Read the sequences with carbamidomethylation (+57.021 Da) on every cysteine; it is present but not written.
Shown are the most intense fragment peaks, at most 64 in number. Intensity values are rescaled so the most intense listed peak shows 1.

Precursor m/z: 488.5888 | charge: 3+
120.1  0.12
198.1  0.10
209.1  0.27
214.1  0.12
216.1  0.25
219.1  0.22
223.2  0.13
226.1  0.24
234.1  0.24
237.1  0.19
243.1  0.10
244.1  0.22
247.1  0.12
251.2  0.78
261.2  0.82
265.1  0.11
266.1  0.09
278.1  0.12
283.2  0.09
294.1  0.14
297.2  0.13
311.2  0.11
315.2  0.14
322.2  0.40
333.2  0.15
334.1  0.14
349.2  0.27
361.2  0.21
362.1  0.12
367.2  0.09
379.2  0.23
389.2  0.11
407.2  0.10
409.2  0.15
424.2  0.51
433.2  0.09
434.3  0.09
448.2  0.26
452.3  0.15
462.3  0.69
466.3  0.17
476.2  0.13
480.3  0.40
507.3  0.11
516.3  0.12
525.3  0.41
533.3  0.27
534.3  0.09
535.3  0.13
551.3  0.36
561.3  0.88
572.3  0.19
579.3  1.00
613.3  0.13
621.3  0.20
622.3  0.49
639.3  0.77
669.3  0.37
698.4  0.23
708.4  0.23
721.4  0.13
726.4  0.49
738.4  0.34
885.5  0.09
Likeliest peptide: LHAGTVFVNTYNK
Certainty: firm
Modified residues: none | Molecular formula: C67H102N18O19 | Mass error: -8.4 ppm | Matched intensity: 61% | Bond coverage: 10 of 12 | From protein: Aldehyde dehydrogenase 1 family member L1 (ALDH1L1, A0A671UEE5) | Species: Sparus aurata
Identified fragments:
* 579.3 = b6
* 561.3 = b6-18
* 261.2 = y2
* 251.2 = b2
* 639.3 = y5
* 462.3 = b5-18
* 424.2 = y3
* 622.3 = y5-17
* 726.4 = b7
* 525.3 = y4
* 322.2 = b3
* 480.3 = b5
* 738.4 = y6
* 379.2 = b4
* 708.4 = b7-18
* 244.1 = y2-17
* 621.3 = y5-18
* 452.3 = a5
* 294.1 = a3
* 721.4 = y6-17
* 223.2 = a2
* 120.1 = immonium F
* 507.3 = y4-18
* 407.2 = y3-17
* 243.1 = y2-18
* 885.5 = y7

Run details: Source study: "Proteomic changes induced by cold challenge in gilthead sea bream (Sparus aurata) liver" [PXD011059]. The sample originates from Sparus aurata. The study examines how liver protein abundance in juvenile gilthead sea bream changes when water temperature drops, mimicking winter conditions. Fish in recirculating aquaculture tanks were cooled from 18 °C to 11 °C over 4 weeks, then held at 11 °C for 4 more weeks. Livers were sampled at the start (t0), end of cooling (t1) and end of cold maintenance (t2), pooled in three pools of three fish per time point, and analysed by label-free shotgun proteomics with two technical replicates. Sample conditions: material: liver (pool of three fish); time: t0 (start, 18 °C); medium: experimental feed formulation; setting: recirculating aquaculture system tanks; extract: urea/thiourea/CHAPS protein extract, filter-aided tryptic digest. Protease: trypsin. The instrument in this experiment was Q-Tof Ultima. The fragment scans are low resolution (about ±0.5 m/z).